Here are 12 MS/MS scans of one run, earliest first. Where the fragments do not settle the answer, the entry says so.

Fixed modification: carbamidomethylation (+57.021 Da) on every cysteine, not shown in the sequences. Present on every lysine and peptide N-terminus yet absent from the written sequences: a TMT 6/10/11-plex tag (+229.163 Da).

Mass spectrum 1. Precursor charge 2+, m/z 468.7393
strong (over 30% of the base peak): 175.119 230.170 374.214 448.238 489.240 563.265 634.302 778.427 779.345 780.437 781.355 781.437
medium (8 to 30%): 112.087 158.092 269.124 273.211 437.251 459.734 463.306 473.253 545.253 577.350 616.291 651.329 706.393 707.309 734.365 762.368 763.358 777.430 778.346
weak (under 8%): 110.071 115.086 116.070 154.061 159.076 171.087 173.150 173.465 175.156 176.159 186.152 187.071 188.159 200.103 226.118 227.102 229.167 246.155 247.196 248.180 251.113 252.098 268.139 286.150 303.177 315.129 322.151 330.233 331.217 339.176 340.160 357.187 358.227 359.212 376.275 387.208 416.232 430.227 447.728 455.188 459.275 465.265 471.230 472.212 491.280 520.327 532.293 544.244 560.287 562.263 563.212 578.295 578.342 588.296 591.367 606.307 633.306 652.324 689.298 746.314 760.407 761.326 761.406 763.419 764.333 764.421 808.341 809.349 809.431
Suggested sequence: unknown

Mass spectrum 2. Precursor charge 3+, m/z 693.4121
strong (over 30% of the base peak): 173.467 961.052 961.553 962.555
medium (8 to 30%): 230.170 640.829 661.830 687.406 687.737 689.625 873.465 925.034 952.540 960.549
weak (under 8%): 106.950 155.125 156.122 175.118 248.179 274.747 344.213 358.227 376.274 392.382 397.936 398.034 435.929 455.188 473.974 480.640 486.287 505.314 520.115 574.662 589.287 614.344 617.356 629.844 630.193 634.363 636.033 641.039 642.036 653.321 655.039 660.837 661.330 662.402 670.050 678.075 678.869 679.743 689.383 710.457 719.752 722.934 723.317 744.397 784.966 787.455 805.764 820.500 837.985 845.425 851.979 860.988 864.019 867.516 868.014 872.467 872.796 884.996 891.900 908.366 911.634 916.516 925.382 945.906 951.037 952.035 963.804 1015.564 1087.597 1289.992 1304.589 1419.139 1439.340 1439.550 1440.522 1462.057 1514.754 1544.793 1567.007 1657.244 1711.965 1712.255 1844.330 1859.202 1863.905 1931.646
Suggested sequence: NGEEAKKEEK (confidence 70%) / other (confidence 30%)
Identified fragments: y1 = 376.27 | y2 = 505.31 | y3 = 634.36 | y6^2 = 710.46 | y9^2 = 868.01 | b1 = 344.21 | b6 = 1087.60 | b7^2 = 722.93 | b8^2 = 787.46 | b9^2 = 851.98 | prec-18^3 = 687.41 | prec-17^3 = 687.74 | tag ion = 230.17

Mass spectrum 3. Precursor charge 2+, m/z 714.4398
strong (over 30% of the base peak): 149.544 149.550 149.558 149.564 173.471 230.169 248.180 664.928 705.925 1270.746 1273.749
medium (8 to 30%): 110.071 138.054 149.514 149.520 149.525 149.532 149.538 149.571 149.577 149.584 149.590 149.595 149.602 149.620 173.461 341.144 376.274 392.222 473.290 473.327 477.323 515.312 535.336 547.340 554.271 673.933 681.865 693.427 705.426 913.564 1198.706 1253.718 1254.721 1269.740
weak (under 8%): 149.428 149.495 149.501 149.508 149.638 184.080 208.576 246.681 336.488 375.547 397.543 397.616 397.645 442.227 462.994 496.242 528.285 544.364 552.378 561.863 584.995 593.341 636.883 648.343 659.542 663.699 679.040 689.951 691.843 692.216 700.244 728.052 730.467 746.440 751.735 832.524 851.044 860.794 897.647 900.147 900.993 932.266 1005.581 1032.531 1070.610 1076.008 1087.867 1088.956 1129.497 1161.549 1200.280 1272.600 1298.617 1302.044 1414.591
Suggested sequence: unassigned

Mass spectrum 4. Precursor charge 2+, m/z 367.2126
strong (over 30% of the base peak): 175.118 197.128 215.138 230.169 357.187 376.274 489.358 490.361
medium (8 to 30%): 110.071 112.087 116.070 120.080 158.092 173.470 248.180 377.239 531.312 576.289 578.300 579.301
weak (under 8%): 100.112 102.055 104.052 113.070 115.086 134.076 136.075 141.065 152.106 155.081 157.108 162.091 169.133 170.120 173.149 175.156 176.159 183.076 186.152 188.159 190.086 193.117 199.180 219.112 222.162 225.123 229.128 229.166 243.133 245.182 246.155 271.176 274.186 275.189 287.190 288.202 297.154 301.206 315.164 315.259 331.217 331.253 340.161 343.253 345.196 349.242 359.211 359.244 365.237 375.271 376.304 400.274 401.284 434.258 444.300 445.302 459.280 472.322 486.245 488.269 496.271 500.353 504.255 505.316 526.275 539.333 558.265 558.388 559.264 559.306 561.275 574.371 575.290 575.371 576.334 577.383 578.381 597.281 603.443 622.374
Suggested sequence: unidentified

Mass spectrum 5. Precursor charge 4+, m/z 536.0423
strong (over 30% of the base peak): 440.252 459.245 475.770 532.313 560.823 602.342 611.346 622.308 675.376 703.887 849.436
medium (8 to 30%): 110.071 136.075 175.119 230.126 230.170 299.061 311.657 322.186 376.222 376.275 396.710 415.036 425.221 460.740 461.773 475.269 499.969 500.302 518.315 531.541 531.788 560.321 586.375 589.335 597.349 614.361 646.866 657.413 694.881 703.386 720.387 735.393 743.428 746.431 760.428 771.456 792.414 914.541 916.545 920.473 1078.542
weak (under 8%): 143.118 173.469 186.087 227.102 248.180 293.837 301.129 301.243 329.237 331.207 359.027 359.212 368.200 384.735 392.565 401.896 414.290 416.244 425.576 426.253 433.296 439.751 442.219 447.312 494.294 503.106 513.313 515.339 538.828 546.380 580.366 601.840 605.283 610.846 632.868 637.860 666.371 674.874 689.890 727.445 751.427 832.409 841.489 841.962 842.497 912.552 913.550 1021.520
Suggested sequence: no reliable match

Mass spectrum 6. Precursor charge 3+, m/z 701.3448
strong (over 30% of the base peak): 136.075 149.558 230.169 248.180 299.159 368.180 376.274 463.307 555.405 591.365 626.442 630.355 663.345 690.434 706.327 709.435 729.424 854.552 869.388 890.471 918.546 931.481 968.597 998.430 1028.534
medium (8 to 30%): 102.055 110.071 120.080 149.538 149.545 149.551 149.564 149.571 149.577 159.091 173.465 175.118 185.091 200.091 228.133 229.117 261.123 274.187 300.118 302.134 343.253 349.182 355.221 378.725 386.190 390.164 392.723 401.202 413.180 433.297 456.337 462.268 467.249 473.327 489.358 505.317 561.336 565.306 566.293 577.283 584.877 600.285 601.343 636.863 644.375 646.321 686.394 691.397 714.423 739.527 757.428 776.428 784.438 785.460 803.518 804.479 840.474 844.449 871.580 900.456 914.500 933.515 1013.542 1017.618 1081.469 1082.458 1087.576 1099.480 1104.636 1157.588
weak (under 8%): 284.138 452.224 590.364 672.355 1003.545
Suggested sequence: SMEEYETLNIPYEVR (confidence 99%)
Calculated monoisotopic mass: 2101.0241 Da
Identified fragments: y1 = 175.12 | y2 = 274.19 | y4 = 566.29 | y5 = 663.35 | y6 = 776.43 | y7 = 890.47 | y8 = 1003.55 | b3 = 577.28 | b4 = 706.33 | b5 = 869.39 | b6 = 998.43 | b7 = 1099.48 | y5-17 = 646.32 | y9-17 = 1087.58 | b7-18 = 1081.47 | imm. E = 102.06 | imm. Y = 136.08 | tag ion = 230.17

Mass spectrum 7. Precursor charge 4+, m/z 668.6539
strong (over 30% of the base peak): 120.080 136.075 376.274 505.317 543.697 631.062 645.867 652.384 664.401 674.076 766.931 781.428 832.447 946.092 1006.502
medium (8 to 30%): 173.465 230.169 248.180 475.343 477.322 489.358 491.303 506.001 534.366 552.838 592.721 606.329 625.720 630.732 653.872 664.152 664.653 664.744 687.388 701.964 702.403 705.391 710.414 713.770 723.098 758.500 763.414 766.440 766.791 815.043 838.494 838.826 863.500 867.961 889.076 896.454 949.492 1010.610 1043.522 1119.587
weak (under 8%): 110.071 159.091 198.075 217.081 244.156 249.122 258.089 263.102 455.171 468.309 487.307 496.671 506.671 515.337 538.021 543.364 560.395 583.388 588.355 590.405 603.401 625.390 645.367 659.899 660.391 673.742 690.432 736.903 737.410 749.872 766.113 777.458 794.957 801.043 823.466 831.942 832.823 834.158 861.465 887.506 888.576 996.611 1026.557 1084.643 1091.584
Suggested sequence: no peptide assigned

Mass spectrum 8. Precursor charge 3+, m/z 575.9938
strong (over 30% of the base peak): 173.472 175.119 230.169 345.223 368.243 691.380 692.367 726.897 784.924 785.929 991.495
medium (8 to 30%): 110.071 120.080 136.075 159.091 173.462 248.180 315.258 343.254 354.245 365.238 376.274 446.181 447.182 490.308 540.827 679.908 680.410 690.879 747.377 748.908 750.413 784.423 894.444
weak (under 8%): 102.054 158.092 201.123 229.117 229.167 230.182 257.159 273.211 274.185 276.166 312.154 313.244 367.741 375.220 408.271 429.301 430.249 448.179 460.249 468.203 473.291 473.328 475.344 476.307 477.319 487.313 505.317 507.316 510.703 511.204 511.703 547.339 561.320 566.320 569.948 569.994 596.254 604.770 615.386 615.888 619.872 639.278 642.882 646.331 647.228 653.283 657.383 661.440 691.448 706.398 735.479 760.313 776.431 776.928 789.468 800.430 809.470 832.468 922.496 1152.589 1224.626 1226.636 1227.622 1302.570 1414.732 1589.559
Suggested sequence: none found

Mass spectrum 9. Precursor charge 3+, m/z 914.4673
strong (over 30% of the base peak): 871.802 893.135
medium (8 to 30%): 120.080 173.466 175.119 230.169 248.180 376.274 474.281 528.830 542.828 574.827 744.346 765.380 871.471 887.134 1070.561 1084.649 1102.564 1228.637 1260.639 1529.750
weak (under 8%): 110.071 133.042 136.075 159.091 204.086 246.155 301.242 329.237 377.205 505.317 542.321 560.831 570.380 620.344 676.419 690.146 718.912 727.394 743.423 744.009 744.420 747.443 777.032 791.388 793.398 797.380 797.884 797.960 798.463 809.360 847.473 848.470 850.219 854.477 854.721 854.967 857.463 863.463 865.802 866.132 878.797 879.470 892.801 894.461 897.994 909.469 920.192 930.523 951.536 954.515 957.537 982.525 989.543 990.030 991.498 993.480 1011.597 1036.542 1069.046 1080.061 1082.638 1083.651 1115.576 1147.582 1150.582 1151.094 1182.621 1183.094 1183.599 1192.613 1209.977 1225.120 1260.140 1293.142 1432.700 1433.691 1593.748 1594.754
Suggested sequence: M(ox)AASGQKPPGTWATFM(ox)DIWR (confidence 80%) / other (confidence 20%)
Identified fragments: y1 = 175.12 | y3 = 474.28 | y13 = 1593.75 | y13^2 = 797.38 | y18^2 = 1147.58 | y19^2 = 1183.09 | b1 = 377.21 | b6 = 791.39 | b7^2 = 574.83 | b13^2 = 879.47 | y8-64 = 991.50 | y12-64 = 1432.70 | y13-64 = 1529.75 | y13-64^2 = 765.38 | y18-64^2 = 1115.58 | y19-64^2 = 1151.09 | b6-64 = 727.39 | b7-64 = 1084.65 | prec-64^3 = 893.14 | imm. F = 120.08 | imm. W = 159.09 | tag ion = 230.17 | y13^2 iso1 = 797.88 | y19^2 iso1 = 1183.60 | y12-64 iso1 = 1433.69 | y13 iso1 = 1594.75

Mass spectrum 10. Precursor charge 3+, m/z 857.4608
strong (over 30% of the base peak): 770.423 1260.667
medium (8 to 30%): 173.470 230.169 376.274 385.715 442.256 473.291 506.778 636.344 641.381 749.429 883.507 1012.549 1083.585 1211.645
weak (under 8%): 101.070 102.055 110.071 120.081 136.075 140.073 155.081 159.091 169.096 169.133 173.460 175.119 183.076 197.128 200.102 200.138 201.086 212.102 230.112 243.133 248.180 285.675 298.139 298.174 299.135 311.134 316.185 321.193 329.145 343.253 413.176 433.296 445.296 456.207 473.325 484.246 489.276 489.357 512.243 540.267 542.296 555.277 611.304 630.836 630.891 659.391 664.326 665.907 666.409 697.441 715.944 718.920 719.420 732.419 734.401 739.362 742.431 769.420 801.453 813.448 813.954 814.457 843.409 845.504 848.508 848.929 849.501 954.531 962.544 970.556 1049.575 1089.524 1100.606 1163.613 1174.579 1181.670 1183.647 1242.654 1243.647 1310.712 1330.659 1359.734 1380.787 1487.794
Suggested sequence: no reliable match

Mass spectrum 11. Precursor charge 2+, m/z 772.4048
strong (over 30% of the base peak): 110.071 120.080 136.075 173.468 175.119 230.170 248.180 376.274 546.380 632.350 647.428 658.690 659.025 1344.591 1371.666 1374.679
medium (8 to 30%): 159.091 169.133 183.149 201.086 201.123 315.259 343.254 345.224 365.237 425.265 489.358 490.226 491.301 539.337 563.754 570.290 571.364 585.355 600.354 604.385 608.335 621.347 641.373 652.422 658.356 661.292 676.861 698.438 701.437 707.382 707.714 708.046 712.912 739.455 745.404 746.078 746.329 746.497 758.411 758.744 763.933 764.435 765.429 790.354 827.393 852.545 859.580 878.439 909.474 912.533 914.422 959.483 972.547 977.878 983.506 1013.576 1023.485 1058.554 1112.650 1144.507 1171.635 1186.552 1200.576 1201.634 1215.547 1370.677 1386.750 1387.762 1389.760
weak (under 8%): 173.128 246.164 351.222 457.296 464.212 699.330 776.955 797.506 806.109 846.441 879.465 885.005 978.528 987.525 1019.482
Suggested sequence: no reliable match
Part of the spectrum fits: LNQLVDTVWAR (2+), giving y1 = 175.12 | b2 = 457.30 | b3 = 585.36 | y5 = 632.35 | b4 = 698.44 | b5 = 797.51 | y7 = 846.44 | b6 = 912.53 | b8 = 1112.65 | y10 = 1201.63

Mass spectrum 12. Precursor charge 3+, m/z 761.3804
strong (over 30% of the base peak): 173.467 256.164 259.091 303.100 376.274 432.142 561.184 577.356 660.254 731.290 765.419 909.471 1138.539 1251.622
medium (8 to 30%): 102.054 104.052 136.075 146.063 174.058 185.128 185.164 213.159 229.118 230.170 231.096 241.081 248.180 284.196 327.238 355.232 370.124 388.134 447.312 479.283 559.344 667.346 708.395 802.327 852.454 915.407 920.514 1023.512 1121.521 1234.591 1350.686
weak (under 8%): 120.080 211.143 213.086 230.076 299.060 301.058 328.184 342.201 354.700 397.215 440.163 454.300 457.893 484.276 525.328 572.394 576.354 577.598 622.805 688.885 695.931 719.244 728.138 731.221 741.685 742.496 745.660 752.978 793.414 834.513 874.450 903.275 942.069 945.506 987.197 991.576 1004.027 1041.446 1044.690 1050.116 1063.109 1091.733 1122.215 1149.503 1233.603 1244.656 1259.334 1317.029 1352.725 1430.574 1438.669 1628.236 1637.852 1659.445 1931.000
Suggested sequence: not identified

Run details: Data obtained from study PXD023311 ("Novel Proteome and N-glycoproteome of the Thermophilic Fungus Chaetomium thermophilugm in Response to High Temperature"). Sample from Thermochaetoides thermophila. Sample conditions: strain: CGMCC 3.17990; material: mycelium; medium: CCM medium; time: 3 days growth; temperature: 30, 50 and 55 °C mixed in one TMT set; fraction: 8. Digest: trypsin. Setup: Q Exactive Plus, HCD.